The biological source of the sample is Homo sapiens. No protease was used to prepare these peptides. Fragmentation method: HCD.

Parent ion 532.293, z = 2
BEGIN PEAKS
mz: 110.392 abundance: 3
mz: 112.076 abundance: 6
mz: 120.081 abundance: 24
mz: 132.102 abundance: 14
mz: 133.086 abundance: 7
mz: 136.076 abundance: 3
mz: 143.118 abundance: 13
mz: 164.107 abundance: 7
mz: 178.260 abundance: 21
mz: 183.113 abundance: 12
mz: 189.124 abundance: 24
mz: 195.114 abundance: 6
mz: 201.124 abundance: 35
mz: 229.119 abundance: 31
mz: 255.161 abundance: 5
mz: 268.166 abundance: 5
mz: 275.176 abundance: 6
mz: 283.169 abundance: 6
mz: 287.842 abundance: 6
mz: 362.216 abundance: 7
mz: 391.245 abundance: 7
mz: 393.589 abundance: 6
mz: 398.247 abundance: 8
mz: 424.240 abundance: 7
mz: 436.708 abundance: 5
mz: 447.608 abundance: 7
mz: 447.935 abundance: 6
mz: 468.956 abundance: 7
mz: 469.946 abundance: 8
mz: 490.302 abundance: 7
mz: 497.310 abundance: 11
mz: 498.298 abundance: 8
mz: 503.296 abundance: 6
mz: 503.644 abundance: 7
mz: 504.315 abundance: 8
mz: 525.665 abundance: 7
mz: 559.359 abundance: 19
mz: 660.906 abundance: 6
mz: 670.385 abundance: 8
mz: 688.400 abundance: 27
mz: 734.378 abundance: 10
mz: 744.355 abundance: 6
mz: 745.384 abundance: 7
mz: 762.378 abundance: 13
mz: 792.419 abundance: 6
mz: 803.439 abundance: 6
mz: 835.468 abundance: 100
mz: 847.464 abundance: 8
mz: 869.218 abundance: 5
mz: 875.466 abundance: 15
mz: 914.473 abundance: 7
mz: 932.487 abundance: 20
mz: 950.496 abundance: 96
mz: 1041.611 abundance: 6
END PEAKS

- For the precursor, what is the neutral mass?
  Neutral mass: 1062.571 Da; formula: (m/z − 1.00728) × 2.

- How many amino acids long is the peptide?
  The peptide has 9 residues.

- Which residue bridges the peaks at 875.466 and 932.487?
  Spacing 57.021 -> glycine (G), residue mass 57.021.

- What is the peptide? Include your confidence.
  LDFERTLGL
Certainty: 99%

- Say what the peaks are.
  120.081 imm F, 132.102 y1, 189.124 y2, 201.124 a2, 229.119 b2, 559.359 y5, 670.385 y6-H2O, 688.400 y6, 762.378 b6, 835.468 y7, 847.464 a7, 875.466 b7, 914.473 b8-H2O, 932.487 b8, 950.496 y8

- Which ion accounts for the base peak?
  At m/z 835.468 the ion is y7, which denotes the last 7 residues (FERTLGL), charge 1+.